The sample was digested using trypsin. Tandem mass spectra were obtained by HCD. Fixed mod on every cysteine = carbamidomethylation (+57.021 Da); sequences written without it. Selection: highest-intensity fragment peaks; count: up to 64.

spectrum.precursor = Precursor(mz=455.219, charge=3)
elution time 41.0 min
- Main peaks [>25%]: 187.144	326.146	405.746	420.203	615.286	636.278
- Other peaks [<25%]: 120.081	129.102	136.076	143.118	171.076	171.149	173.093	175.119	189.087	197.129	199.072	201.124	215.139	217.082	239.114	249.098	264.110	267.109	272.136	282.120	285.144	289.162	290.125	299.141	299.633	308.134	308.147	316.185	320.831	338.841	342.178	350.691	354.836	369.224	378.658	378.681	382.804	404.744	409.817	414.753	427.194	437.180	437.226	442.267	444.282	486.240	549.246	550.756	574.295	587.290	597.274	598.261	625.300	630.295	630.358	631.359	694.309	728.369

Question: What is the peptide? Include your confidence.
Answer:
  NTRNEISEMNR, 99%

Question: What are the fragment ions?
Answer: y1 (175.119) | y2 (289.162) | y3 (420.203) | y4 (549.246) | y5 (636.278) | y10++ (625.300) | b4 (486.240) | b5 (615.286) | b5++ (308.147) | b6 (728.369) | y2-NH3 (272.136) | b2-NH3 (199.072) | b5-H2O (597.274) | b5-NH3 (598.261) | b5-H2O++ (299.141) | b5-NH3++ (299.633) | a5 (587.290) | int SE-CO (189.087) | int IS (201.124) | int SE (217.082)

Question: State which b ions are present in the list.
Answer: b4, b5 and b6.

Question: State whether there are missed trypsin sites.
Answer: After R3; 1 in total.